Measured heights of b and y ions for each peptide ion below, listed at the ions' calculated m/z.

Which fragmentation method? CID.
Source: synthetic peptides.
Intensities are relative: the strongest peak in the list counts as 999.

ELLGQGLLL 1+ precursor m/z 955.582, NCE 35
356.218 50 b3
413.239 50 b4
541.298 80 b5
543.350 40 y5
598.320 80 b6
600.372 220 y6
711.404 480 b7
713.456 250 y7
824.488 999 b8
826.540 20 y8

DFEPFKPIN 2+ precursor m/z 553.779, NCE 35
236.150 20 y4^2
263.103 230 b2
343.198 120 y3
358.211 90 y6^2
382.684 20 b6^2
392.145 390 b3
422.732 110 y7^2
431.211 10 b7^2
471.293 50 y4
487.753 20 b8^2
489.198 20 b4
496.266 30 y8^2
618.361 30 y5
636.266 40 b5
715.414 999 y6
764.361 120 b6
844.456 110 y7
861.414 20 b7
974.498 180 b8

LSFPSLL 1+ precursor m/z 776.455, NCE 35
245.186 10 y2
332.218 10 y3
429.271 999 y4
445.245 30 b4
532.277 60 b5
576.339 509 y5
645.361 649 b6
663.371 40 y6

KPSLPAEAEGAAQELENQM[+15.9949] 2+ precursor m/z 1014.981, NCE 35
294.112 20 y2
313.187 40 b3
408.155 190 y3
426.271 210 b4
523.324 30 b5
537.197 90 y4
594.361 110 b6
625.822 30 b13^2
650.281 210 y5
723.404 290 b7
746.886 20 b15^2
779.324 140 y6
794.441 300 b8
811.407 40 b16^2
868.429 110 b17^2
907.383 300 y7
923.483 999 b9
932.458 669 b18^2
978.420 410 y8
980.505 170 b10
1049.457 50 y9
1051.542 659 b11
1106.478 320 y10
1122.579 539 b12
1235.521 170 y11
1250.638 460 b13
1306.558 210 y12
1379.680 430 b14
1435.601 90 y13
1492.764 549 b15
1603.690 440 y15
1621.807 549 b16
1716.775 80 y16
1735.850 210 b17
1803.807 90 y17
1863.908 10 b18

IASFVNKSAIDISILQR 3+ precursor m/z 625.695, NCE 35
303.178 226 y2
365.235 64 y6^2
416.262 548 y3
422.748 64 y7^2
459.756 64 b9^2
479.290 97 y8^2
514.809 64 y9^2
516.298 161 b10^2
518.297 64 b5
529.346 387 y4
558.325 97 y10^2
573.811 709 b11^2
616.378 999 y5
630.353 32 b12^2
673.869 226 b13^2
679.394 97 y12^2
728.928 97 y13^2
729.462 290 y6
730.411 322 b14^2
760.435 97 b7
786.953 290 b15^2
802.462 97 y14^2
844.489 419 y7
845.978 451 y15^2
847.467 97 b8
850.983 193 b16^2
881.497 97 y16^2
918.504 193 b9
957.573 64 y8
1031.588 64 b10
1146.615 129 b11

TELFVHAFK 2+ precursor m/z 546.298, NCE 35
231.098 450 b2
294.181 70 y2
344.182 180 b3
365.218 130 y3
374.711 10 y6^2
431.253 529 y7^2
473.245 30 b8^2
491.250 70 b4
495.774 80 y8^2
502.277 280 y4
590.318 40 b5
601.346 380 y5
727.377 100 b6
748.414 749 y6
798.414 100 b7
861.498 999 y7
945.483 120 b8
990.541 20 y8

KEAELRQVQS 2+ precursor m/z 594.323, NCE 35
234.108 40 y2
258.145 50 b2
329.182 20 b3
333.177 10 y3
428.238 20 b7^2
430.235 10 y7^2
458.225 70 b4
461.235 20 y4
477.772 130 b8^2
541.801 999 b9^2
571.309 100 b5
617.337 120 y5
727.410 60 b6
730.421 200 y6
855.468 70 b7
859.463 100 y7
930.500 360 y8
954.537 290 b8
1059.543 400 y9

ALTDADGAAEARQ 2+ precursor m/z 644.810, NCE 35
286.176 80 b3
303.178 320 y2
374.215 629 y3
401.203 80 b4
444.712 40 y9^2
472.240 170 b5
502.226 20 y10^2
503.257 609 y4
552.749 849 y11^2
571.775 360 b12^2
574.294 999 y5
587.267 290 b6
609.291 180 y12^2
702.353 559 y7
715.326 549 b8
786.363 350 b9
817.380 440 y8
888.417 130 y9
915.405 380 b10
986.443 290 b11
1003.444 190 y10
1104.492 280 y11
1142.544 569 b12

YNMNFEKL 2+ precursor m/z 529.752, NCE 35
260.197 400 y2
268.658 50 y4^2
278.114 450 b2
389.239 166 y3
391.199 100 y6^2
409.154 150 b3
448.221 83 y7^2
464.205 999 b7^2
523.197 67 b4
536.308 100 y4
650.351 383 y5
670.265 133 b5
781.391 966 y6
799.308 500 b6
895.434 133 y7
927.403 383 b7

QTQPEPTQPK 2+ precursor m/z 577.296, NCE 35
230.114 51 b2
244.166 154 y2
358.172 77 b3
398.714 359 y7^2
462.743 51 y8^2
570.325 435 y5
699.367 26 y6
796.420 999 y7
910.427 51 b8
924.479 77 y8

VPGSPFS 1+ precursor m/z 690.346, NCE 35
197.128 10 b2
253.118 40 y2
254.150 20 b3
341.182 440 b4
350.171 769 y3
437.203 80 y4
438.235 60 b5
494.225 40 y5
585.303 460 b6
591.277 999 y6

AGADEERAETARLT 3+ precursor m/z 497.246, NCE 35
200.103 50 b3
281.171 30 y5^2
315.130 70 b4
365.162 30 b7^2
381.211 20 y7^2
389.251 20 y3
400.680 50 b8^2
444.173 30 b5
459.262 120 y8^2
460.288 90 y4
465.202 150 b9^2
515.725 40 b10^2
523.783 240 y9^2
561.336 210 y5
573.215 10 b6
588.304 320 y10^2
629.295 10 b12^2
645.818 989 y11^2
681.336 999 y12^2
685.837 80 b13^2
690.378 40 y6
709.847 739 y13^2
761.415 20 y7
800.353 10 b8